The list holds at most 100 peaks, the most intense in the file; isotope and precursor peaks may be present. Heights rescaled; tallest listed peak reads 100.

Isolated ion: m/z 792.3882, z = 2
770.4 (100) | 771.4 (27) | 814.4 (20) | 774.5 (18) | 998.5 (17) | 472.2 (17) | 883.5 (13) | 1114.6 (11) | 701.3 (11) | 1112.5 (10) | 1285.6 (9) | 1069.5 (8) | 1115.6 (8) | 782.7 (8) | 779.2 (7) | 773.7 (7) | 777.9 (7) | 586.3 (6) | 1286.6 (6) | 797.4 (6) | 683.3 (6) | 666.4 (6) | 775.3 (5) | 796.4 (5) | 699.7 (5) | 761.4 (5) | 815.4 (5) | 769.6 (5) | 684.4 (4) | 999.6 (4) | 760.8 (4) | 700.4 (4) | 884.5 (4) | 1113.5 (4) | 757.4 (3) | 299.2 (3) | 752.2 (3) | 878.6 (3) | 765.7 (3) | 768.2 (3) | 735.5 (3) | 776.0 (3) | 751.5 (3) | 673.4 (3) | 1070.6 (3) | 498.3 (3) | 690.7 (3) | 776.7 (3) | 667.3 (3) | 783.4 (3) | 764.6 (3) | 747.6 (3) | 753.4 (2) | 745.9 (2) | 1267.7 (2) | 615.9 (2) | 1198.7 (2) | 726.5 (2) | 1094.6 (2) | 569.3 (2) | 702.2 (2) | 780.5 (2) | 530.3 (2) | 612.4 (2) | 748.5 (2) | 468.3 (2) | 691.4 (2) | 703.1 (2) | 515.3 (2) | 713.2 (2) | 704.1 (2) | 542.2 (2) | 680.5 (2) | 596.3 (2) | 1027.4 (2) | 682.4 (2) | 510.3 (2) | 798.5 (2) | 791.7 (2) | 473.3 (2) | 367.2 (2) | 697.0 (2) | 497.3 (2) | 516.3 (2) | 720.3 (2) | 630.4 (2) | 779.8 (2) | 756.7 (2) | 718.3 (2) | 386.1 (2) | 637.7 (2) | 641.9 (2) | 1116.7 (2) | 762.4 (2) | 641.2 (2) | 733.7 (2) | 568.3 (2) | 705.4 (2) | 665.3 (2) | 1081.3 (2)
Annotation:
472.2,y4
673.4,y6
770.4,y7
883.5,y8
1069.5,y10
1198.7,y11
1285.6,y12
299.2,b3
515.3,b5
701.3,b7
814.4,b8
1112.5,b11
753.4,y7-NH3
1267.7,y12-H2O
498.3,b5-NH3
683.3,b7-H2O
796.4,b8-H2O
797.4,b8-NH3
998.5,y9 or b10
473.3,y4 isotope
702.2,b7 isotope
771.4,y7 isotope
798.5,b8-NH3 isotope
815.4,b8 isotope
884.5,y8 isotope
1070.6,y10 isotope
1113.5,b11 isotope
1286.6,y12 isotope
Best hit: NALSEADLPSNPEAR
Probability: 0.99
Mods: none
Formula: C65H106N20O26
Monoisotopic mass: 1582.7587 Da
Error: +2.0 ppm
Matched intensity: 56%
Backbone bonds with an ion: 7 of 14
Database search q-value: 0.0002
Measured neutral mass: 1582.762 Da
Order not shown by the fragments: N1-L3, A6-D7, S10-N11, P12-R15

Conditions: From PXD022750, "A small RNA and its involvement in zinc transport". Sampled organism(s): Haloferax volcanii. Experimental condition: strain: H66; genotype: wild type; material: cells; extract: cytosolic fraction; medium: Hv-Ca medium with uracil; time: exponential phase (OD650 0.6-0.74). Proteolysis: trypsin. The peptide ions were fragmented by CID; the mass spectrometer was LTQ Orbitrap Velos. Fragment m/z values are accurate only to about 0.5.